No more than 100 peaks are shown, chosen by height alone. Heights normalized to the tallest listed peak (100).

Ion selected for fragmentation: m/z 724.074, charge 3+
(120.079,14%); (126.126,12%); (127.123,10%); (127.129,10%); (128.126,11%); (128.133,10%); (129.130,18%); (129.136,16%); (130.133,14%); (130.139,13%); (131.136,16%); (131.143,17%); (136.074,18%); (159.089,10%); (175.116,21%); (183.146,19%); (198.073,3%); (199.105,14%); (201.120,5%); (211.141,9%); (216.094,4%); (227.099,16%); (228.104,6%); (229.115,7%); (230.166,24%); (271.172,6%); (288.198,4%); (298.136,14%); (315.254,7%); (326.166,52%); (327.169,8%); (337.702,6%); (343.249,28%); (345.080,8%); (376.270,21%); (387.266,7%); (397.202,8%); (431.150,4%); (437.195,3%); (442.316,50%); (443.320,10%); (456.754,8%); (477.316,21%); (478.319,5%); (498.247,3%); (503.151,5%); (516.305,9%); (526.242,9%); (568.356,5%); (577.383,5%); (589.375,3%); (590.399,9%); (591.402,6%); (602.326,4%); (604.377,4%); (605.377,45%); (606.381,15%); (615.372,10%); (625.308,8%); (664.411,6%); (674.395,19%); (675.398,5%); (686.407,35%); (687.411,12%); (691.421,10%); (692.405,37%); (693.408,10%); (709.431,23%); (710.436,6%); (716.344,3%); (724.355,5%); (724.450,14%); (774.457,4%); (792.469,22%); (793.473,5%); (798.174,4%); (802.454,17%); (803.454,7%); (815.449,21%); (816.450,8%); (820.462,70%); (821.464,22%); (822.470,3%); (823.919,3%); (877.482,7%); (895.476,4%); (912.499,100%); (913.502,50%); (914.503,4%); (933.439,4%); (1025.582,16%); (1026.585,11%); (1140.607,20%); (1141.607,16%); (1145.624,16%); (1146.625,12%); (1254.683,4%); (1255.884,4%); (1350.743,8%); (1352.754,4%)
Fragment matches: 175.116 (y1 +R) | 288.198 (y2 +I) | 387.266 (y3 +V) | 516.305 (y4 +E) | 615.372 (y5 +V) | 686.407 (y6 +A) | 815.449 (y7 +E) | 912.499 (y8 +P) | 456.754 (y8++) | 1025.582 (y9 +L) | 1140.607 (y10 +D) | 1350.743 (y12 +PL) | 343.249 (b1 +[TMT6plex]-L) | 442.316 (b2 +V) | 605.377 (b3 +Y) | 692.405 (b4 +S) | 820.462 (b5 +Q) | 1145.624 (b8 +PLD) | 271.172 (y2-NH3) | 895.476 (y8-NH3) | 674.395 (b4-H2O) | 802.454 (b5-H2O) | 315.254 (a1) | 577.383 (a3) | 664.411 (a4) | 792.469 (a5) | 183.146 (int. PL-CO) | 199.105 (int. PE-CO) | 201.120 (int. LD-CO) | 211.141 (int. PL) | 216.094 (int. SQ) | 227.099 (int. PE) | 229.115 (int. LD) | 298.136 (int. PEA) | 326.166 (int. PLD) | 397.202 (int. PEAV) | 526.242 (int. PEAVE) | 625.308 (int. PEAVEV) | 136.074 (imm Y) | 230.166 (intact tag) | 126.126 (reporter) | 127.123 (reporter) | 127.129 (reporter) | 128.126 (reporter) | 128.133 (reporter) | 129.130 (reporter) | 129.136 (reporter) | 130.133 (reporter) | 130.139 (reporter) | 131.136 (reporter) | 131.143 (reporter) | 228.104 (int. PE isotope) | 327.169 (int. PLD isotope) | 443.320 (b2 isotope) | 606.381 (b3 isotope) | 675.398 (b4-H2O isotope) | 687.411 (y6 isotope) | 693.408 (b4 isotope) | 793.473 (a5 isotope) | 803.454 (b5-H2O isotope) | 816.450 (y7 isotope) | 821.464 (b5 isotope) | 822.470 (b5 2nd isotope) | 913.502 (y8 isotope) | 914.503 (y8 2nd isotope) | 1026.585 (y9 isotope) | 1141.607 (y10 isotope) | 1146.625 (b8 isotope)
Top candidate: [TMT6plex]-LVYSQPLDLPEAVEVIR (prob. 99%)
Theoretical neutral mass: 2169.2248 Da; Backbone bonds with an ion: 15 of 16; Protein: DmX-like protein 2 (Dmxl2, Q8BPN8); Protein's organism: Mus musculus

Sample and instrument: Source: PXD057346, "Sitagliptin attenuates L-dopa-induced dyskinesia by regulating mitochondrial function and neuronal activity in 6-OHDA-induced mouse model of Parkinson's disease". The sample under study is from Mus musculus. Sample conditions: run type: fraction series; material: striatum; mixed conditions: vehicle + L-dopa and sitagliptin + L-dopa; fraction: fraction 01. Enzyme: trypsin. Which instrument and fragmentation? Orbitrap Exploris 240 and HCD.